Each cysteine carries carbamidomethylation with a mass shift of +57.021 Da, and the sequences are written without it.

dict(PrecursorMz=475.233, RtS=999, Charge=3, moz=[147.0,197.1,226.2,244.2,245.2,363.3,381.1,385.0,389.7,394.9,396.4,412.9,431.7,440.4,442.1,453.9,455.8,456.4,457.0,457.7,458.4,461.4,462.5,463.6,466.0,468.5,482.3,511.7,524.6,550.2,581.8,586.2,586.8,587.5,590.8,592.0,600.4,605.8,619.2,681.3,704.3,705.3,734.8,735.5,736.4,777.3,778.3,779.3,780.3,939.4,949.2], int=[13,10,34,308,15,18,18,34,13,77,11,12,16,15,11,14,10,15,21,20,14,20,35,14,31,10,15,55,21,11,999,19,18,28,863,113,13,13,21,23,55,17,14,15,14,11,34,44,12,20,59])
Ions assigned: 244.2 y2 +PK; 511.7 y9++; 590.8 b10++; 226.2 y2-H2O; 385.0 b3-NH3; 681.3 b5-H2O; 778.3 b6-H2O; 779.3 b6-NH3; 581.8 b10-H2O++; 780.3 b6-NH3 isotope
Best match: QICCHPGLVDPK
Reliability: near certain
Mods: only the fixed ones; Formula: C60H98N18O18S2; Neutral mass: 1422.677 Da

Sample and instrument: Taxonomy: Akkermansia muciniphila ATCC BAA-835. Sample conditions: strain: Muc T (ATCC BAA-835); material: cells; genotype: wild type; medium: basal medium with 0.5% purified mucin; time: 15 h. The protease used was trypsin. Instrument: LTQ Orbitrap; fragmentation: CID. Expect fragment mass errors of up to 0.5 m/z.